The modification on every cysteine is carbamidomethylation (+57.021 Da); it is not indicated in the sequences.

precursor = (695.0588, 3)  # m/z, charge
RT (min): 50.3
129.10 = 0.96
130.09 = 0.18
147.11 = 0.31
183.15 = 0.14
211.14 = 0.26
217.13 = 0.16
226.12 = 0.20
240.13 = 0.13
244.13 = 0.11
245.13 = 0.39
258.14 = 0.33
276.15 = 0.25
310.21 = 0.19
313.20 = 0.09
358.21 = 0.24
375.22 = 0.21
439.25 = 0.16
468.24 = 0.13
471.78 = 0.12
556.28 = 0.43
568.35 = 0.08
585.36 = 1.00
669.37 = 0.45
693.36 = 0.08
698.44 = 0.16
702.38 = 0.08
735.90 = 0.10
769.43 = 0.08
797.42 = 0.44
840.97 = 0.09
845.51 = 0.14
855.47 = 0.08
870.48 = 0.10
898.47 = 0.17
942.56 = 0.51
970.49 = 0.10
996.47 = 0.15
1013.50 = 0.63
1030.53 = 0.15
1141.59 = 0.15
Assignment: (+43.01)-LRNELQTDKPFIPLVEK [confident]
Molecular formula: C94H155N25O28
Calculated monoisotopic mass: 2082.1473 Da
Share of listed intensity explained: 89%
Cleavages seen: 13 of 16
Precursor neutral mass: 2082.155 Da
Annotated peaks: a1 = 129.10 | y1-NH3 = 130.09 | y1 = 147.11 | internal IP-CO = 183.15 | internal IP = 211.14 | internal PF-CO = 217.13 | internal DK = 244.13 | internal PF = 245.13 | y2-H2O = 258.14 | y2 = 276.15 | internal PLV = 310.21 | b2 = 313.20 | internal PFI = 358.21 | y3 = 375.22 | internal PLVE = 439.25 | y8 2+ = 471.78 | b4 = 556.28 | internal PFIPL = 568.35 | y5 = 585.36 | b5 = 669.37 | b11 2+ = 693.36 | y6 = 698.44 | a6 = 769.43 | b6 = 797.42 | y7 = 845.51 | a7 = 870.48 | b7 = 898.47 | y8 = 942.56 | b8-NH3 = 996.47 | b8 = 1013.50 | b9 = 1141.59

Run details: Species of origin: Homo sapiens. Experimental condition: clinical group: histologically normal; time: fetal; material: testis; extract: basic reversed-phase peptide fractionation; method: basic reversed-phase fractionation, LTQ Orbitrap Elite; fraction: 28. Protease: trypsin. How were the ions fragmented? By HCD.